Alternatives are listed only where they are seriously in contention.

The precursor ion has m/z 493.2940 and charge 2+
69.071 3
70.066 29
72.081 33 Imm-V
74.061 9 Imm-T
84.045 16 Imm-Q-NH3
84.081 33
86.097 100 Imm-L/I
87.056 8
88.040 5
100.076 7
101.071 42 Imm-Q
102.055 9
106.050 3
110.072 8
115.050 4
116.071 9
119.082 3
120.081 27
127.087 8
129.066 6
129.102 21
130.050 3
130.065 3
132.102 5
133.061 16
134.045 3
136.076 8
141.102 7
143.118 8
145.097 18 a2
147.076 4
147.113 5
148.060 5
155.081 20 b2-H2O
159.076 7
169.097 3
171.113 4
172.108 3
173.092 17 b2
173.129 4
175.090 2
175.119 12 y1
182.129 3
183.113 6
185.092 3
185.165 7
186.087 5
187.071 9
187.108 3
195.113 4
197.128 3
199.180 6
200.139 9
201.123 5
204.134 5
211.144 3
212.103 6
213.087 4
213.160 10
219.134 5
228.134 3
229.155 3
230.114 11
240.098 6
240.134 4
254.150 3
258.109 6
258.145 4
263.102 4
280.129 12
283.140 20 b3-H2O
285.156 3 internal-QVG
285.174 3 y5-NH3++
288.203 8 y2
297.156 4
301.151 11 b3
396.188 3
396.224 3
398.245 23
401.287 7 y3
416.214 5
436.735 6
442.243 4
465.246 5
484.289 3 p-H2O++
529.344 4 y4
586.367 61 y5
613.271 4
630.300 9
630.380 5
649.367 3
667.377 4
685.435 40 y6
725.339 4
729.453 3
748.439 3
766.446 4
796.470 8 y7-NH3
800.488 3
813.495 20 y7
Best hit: ATQVGQILR, probability 0.99
Modifications: none; Molecular formula: C42H76N14O13; Calculated monoisotopic mass: 984.5716 Da; Cleavages seen: 7 of 8; Species: Caenorhabditis elegans; Neutral mass: 984.573 Da; Order taken from the database: A1-T2

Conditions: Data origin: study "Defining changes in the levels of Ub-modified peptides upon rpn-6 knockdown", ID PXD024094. Organism of origin: Caenorhabditis elegans. Protease used: trypsin. Setup: Q Exactive HF, HCD.